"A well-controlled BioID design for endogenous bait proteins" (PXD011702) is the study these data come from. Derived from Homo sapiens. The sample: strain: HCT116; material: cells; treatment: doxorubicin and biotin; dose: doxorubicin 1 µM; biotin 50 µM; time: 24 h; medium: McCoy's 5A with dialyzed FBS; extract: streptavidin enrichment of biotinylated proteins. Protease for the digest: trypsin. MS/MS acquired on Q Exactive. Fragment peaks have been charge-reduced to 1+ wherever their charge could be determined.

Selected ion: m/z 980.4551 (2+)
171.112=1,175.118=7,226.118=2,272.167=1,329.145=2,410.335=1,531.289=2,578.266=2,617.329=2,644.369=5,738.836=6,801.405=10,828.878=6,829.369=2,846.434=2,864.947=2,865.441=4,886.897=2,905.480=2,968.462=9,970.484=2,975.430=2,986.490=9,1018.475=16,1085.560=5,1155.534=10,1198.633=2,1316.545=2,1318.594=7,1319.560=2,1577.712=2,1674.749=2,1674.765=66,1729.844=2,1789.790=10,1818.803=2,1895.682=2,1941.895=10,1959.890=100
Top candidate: GIDPTGTYHGDSDLQLDR, 0.99
PTMs: none
Theoretical neutral mass: 1958.8970 Da
Intensity explained: 76%
Cleavages seen: 11 of 17
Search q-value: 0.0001
Cleavage: one end was not made by the enzyme
Ions assigned: 171.112: b2, 175.118: y1, 531.289: y4, 578.266: y10²⁺, 644.369: y5, 738.836: y13²⁺, 828.878: y15-H2O²⁺, 829.369: y15-NH3²⁺, 846.434: y7, 1018.475: y9, 1155.534: y10, 1316.545: b13, 1318.594: y11, 1577.712: y14, 1674.765: y15, 1789.790: y16, 1959.890: parent